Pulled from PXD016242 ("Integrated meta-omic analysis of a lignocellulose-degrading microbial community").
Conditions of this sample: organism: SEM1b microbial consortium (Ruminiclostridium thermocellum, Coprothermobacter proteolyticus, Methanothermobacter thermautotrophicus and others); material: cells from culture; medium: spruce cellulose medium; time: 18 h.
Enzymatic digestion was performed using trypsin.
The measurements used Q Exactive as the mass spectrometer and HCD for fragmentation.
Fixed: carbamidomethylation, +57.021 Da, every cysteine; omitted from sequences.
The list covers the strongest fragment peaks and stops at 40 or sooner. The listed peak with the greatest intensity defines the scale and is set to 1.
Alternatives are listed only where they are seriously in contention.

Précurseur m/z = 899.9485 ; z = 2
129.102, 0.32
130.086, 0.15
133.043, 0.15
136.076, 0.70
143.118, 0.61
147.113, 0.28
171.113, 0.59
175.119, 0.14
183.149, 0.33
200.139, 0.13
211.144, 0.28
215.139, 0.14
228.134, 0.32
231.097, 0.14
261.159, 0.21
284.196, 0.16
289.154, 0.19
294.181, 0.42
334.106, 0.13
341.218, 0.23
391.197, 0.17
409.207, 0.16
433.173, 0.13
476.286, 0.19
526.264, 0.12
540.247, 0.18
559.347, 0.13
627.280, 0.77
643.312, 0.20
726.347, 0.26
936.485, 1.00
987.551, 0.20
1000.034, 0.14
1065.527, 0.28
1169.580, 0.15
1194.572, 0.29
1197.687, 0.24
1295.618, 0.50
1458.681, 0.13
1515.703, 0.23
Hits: {"GILGYTEEPLVSMDFK": "99%"}
Modifications: none | Error: -1.9 ppm | Share of listed intensity explained: 78% | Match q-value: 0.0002 | Protein match: Glyceraldehyde-3-phosphate dehydrogenase (gap, B5Y8H9) | Organism: Coprothermobacter proteolyticus | Precursor neutral mass: 1797.882 Da | Stretches of unproven order: G1-I2, P9-L10
Assignments:
129.102	y1-H2O
130.086	y1-NH3
136.076	immonium Y
143.118	a2
147.113	y1
171.113	b2
183.149	internal-PL-CO
211.144	internal-PL
231.097	internal-TE
284.196	b3
294.181	y2
334.106	internal-SMD
341.218	b4
391.197	y3-H2O
409.207	y3
433.173	internal-VSMD
540.247	y4
627.280	y5
643.312	internal-PLVSMD
726.347	y6
936.485	y8
1065.527	y9
1194.572	y10
1295.618	y11
1458.681	y12
1515.703	y13